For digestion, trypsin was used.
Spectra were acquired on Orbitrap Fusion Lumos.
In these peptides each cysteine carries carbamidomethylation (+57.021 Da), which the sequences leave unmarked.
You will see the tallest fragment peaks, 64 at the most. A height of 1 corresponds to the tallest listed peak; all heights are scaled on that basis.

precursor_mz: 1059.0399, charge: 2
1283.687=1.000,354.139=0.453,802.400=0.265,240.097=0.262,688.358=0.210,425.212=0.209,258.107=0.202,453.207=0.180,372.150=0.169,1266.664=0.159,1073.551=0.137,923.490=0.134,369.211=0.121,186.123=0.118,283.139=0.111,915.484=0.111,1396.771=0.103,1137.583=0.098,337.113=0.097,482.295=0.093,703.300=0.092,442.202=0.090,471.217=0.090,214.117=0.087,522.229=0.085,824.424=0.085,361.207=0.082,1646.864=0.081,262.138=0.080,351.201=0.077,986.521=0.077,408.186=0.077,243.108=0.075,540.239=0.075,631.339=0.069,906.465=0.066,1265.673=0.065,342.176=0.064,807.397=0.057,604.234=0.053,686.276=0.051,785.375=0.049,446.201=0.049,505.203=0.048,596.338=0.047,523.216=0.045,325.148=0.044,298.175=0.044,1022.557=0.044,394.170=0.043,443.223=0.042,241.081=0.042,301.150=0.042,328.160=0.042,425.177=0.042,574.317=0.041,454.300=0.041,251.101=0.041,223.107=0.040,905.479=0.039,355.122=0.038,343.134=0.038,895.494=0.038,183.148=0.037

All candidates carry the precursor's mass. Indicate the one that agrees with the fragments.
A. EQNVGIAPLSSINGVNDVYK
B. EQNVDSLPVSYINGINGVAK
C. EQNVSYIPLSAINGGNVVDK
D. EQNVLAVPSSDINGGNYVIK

The answer is C, EQNVSYIPLSAINGGNVVDK.

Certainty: high
Peak labels: 1283.687 -> y13 | 354.139 -> b3-H2O | 802.400 -> y8 | 240.097 -> b2-H2O | 688.358 -> y7 | 258.107 -> b2 | 453.207 -> b4-H2O | 372.150 -> b3 | 1266.664 -> y13-NH3 | 1073.551 -> y11 | 369.211 -> PLSA internal | 186.123 -> NV-CO internal | 283.139 -> NVS-H2O internal | 915.484 -> y9 | 1396.771 -> y14 | 482.295 -> PLSAI internal | 703.300 -> b6-H2O | 471.217 -> b4 | 214.117 -> NV internal | 361.207 -> y3 | 1646.864 -> y16 | 262.138 -> y2 | 986.521 -> y10 | 243.108 -> QN internal | 540.239 -> b5-H2O | 631.339 -> y6 | 1265.673 -> y13-H2O | 342.176 -> QNV internal | 785.375 -> y8-NH3 | 596.338 -> PLSAIN internal | 298.175 -> PLS internal | 443.223 -> a4 | 241.081 -> b2-NH3 | 301.150 -> NVS internal | 328.160 -> GGNV internal | 574.317 -> y5 | 251.101 -> SY internal | 223.107 -> SY-CO internal | 355.122 -> b3-NH3 | 343.134 -> NGGN internal